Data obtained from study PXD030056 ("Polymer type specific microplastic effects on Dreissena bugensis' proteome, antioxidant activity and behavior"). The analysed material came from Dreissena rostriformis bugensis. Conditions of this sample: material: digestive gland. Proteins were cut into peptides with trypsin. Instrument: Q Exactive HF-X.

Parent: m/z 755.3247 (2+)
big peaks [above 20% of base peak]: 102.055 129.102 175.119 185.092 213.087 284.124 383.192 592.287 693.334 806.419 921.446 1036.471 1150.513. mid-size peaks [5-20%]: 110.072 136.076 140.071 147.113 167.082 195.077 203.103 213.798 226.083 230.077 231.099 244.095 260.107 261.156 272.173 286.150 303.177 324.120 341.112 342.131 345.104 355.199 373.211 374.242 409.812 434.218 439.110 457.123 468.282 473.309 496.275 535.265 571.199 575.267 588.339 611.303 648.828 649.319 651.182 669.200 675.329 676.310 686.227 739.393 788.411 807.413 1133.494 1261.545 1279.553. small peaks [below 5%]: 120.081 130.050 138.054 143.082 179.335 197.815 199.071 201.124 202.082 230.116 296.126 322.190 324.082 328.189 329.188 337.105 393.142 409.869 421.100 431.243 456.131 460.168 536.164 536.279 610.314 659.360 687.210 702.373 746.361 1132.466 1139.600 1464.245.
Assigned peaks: 175.119 is y_1+, 303.177 is y_2+, 434.218 is y_3+, 535.265 is y_4+, 592.287 is y_5+, 693.334 is y_6+, 806.419 is y_7+, 921.446 is y_8+, 1036.471 is y_9+, 1150.513 is y_10+, 1279.553 is y_11+, 231.099 is b_2+, 286.150 is y_2-NH3+, 675.329 is y_6-H2O+, 676.310 is y_6-NH3+, 788.411 is y_7-H2O+, 1133.494 is y_10-NH3+, 1261.545 is y_11-H2O+, 213.087 is b_2-H2O+, 342.131 is b_3-H2O+, 571.199 is b_5-H2O+, 686.227 is b_6-H2O+, 687.210 is b_6-NH3+, 102.055 is a_1+, 203.103 is a_2+, 202.082 is int ND-CO, 226.083 is int EN-H2O, 230.077 is int ND, 244.095 is int EN, 260.107 is int MQ, 345.104 is int NDD, 373.211 is int LTGT, 460.168 is int TEND
Suggested sequence: ETENDDLTGTMQR 99%
PTMs: none
Molecular formula: C58H96N18O27S
Calculated monoisotopic mass: 1508.6413 Da
Precursor error: -4.3 ppm
Share of listed intensity explained: 58%
Backbone bonds with an ion: 11 of 12
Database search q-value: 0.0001
From protein: Importin N-terminal domain-containing protein (DPMN_100118, A0A9D4LGQ8)
Neutral mass: 1508.635 Da
Residues the ladder does not order: E1-T2